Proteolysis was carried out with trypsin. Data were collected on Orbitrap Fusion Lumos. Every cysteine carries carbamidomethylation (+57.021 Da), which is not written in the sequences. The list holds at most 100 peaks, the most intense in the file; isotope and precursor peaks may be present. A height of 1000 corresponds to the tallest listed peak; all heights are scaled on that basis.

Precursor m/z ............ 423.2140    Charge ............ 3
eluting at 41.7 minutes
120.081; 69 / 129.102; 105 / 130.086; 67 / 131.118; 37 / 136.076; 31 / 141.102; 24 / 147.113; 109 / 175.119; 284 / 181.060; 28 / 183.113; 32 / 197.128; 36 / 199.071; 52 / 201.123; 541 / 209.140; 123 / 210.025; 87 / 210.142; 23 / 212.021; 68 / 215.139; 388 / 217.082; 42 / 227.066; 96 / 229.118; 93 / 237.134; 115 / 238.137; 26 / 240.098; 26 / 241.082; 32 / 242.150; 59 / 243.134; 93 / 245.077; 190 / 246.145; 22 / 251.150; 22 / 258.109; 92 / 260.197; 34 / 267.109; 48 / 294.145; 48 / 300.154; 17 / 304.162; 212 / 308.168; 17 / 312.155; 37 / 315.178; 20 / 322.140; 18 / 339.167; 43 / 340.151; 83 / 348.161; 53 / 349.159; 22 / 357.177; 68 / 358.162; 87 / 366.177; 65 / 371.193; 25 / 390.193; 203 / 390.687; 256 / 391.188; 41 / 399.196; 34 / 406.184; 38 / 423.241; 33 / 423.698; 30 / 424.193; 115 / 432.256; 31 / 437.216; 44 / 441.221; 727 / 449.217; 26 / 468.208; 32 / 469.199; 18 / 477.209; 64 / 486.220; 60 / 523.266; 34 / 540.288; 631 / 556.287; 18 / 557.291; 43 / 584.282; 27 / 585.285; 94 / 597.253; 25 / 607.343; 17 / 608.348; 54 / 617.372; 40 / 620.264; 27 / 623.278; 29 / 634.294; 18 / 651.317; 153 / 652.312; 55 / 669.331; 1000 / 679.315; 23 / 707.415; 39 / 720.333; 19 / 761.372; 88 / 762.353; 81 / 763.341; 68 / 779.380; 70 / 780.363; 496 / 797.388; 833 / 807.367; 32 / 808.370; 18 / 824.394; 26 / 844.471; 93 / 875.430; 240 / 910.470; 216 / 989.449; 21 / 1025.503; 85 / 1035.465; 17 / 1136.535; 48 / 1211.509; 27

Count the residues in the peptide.
10 residues long.

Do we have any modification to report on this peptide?
No modifications to list.

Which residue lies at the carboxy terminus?
Arginine (R)

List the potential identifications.
LEDLQEVHER, probability 0.99

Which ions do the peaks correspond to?
175.119 (y1), 201.123 (internal-DL-CO), 209.140 (internal-VH-CO), 210.142 (internal-VH-CO iso1), 215.139 (a2), 217.082 (internal-ED-CO), 227.066 (internal-ED-H2O), 229.118 (internal-DL), 237.134 (internal-VH), 238.137 (internal-VH iso1), 240.098 (internal-QE-H2O), 242.150 (internal-LQ), 243.134 (b2), 245.077 (internal-ED), 258.109 (internal-QE), 267.109 (internal-HE), 304.162 (y2), 340.151 (b3-H2O), 357.177 (internal-DLQ), 358.162 (b3), 366.177 (internal-EVH), 371.193 (internal-LQE), 390.193 (y6-H2O^2+), 390.687 (y6-NH3^2+), 391.188 (y6-NH3^2+ iso1), 399.196 (y6^2+), 441.221 (y3), 486.220 (internal-EDLQ), 523.266 (y4-NH3), 540.288 (y4), 651.317 (y5-H2O), 652.312 (y5-NH3), 669.331 (y5), 779.380 (y6-H2O), 780.363 (y6-NH3), 797.388 (y6), 910.470 (y7), 1025.503 (y8), 1136.535 (y9-H2O)

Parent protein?
CHCH domain-containing protein (g.17533, A0A1B6GCQ6, Cuerna arida), residues 60 to 69.

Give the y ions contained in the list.
y1, y2, y3, y4, y5, y6, y7 and y8.

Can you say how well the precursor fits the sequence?
Calculation gives m/z 423.2141, hence an error of -0.2 ppm.